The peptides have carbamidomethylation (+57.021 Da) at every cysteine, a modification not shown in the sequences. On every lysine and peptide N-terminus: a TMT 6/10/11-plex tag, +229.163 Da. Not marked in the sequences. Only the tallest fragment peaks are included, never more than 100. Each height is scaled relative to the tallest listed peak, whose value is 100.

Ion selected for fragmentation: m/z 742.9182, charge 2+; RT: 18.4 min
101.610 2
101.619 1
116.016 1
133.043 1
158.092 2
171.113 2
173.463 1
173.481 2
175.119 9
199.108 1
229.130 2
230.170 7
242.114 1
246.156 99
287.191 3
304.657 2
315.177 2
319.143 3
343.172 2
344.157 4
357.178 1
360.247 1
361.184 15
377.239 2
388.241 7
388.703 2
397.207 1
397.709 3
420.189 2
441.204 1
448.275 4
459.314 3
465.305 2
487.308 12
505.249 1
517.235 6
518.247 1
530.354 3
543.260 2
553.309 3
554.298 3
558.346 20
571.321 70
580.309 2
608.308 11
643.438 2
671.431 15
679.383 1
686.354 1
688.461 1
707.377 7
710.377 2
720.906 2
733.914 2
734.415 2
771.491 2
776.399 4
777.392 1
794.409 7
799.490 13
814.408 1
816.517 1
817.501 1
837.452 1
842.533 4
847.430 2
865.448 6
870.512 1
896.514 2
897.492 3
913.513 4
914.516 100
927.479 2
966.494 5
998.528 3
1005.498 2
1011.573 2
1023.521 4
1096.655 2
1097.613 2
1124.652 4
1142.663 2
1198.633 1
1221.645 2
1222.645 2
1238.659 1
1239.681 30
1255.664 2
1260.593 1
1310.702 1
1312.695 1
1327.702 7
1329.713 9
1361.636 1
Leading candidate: GTVALQDPIN(deam)AR
Confidence: 0.99
Modified residues: deamidation on N10
Formula: C61[13C]4H110N17[15N]O21
Share of listed intensity explained: 75%
Cleavages seen: 11 of 11
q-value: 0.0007
Precursor neutral mass: 1483.822 Da
Order taken from the database: none
Peaks accounted for: y1-NH3 at 158.092; int(VA) at 171.113; y1 at 175.119; y2-NH3 at 229.130; tag ion at 230.170; y2 at 246.156; b1 at 287.191; y3-H2O at 343.172; y3-NH3 at 344.157; int(LQD) at 357.178; a2 at 360.247; y3 at 361.184; b2 at 388.241; int(PIN(deam)A) at 397.207; a3 at 459.314; b3 at 487.308; a4 at 530.354; y5-NH3 at 554.298; b4 at 558.346; y5 at 571.321; a5 at 643.438; b5 at 671.431; y6 at 686.354; parent-H2O²⁺ at 733.914; parent-H2O²⁺ isotope at 734.415; a6 at 771.491; b6 at 799.490; y7 at 814.408; b7-H2O at 896.514; b7-NH3 at 897.492; b7 at 914.516; y9 at 998.528; b8 at 1011.573; a9 at 1096.655; b9 at 1124.652; b10-NH3 at 1222.645; b10 at 1239.681

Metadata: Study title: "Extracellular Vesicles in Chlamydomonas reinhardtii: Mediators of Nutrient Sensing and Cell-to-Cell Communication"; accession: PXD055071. In terms of species, the sample is from Chlamydomonas reinhardtii. The sample: material: extracellular vesicles from culture medium. Digestion enzyme: trypsin. Instrument: Orbitrap Fusion; fragmentation: HCD.